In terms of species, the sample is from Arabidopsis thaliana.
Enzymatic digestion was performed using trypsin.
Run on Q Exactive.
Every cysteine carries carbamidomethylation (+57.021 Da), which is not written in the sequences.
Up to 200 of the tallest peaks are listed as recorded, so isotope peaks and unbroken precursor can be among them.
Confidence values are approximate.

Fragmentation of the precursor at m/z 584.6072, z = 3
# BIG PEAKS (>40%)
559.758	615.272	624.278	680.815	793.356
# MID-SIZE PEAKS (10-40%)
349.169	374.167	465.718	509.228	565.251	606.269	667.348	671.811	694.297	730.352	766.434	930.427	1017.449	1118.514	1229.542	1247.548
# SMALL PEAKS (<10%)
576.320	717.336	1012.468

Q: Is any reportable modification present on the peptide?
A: None.

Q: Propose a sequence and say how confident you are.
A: EYVLETSHVETDSDK (firm, 99%)

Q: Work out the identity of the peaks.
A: 349.17 -> y3; 374.17 -> b3-H2O; 465.72 -> y8²⁺; 509.23 -> y9²⁺; 559.76 -> y10²⁺; 565.25 -> y5; 615.27 -> y11-H2O²⁺; 624.28 -> y11²⁺; 671.81 -> y12-H2O²⁺; 680.82 -> y12²⁺; 694.30 -> y6; 717.34 -> b6-H2O; 730.35 -> y13²⁺; 793.36 -> y7; 930.43 -> y8; 1017.45 -> y9; 1118.51 -> y10; 1229.54 -> y11-H2O; 1247.55 -> y11

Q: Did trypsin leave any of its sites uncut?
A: No site was missed.

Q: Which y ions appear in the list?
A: y3, y5, y6, y7, y8, y9, y10, y11, y12 and y13.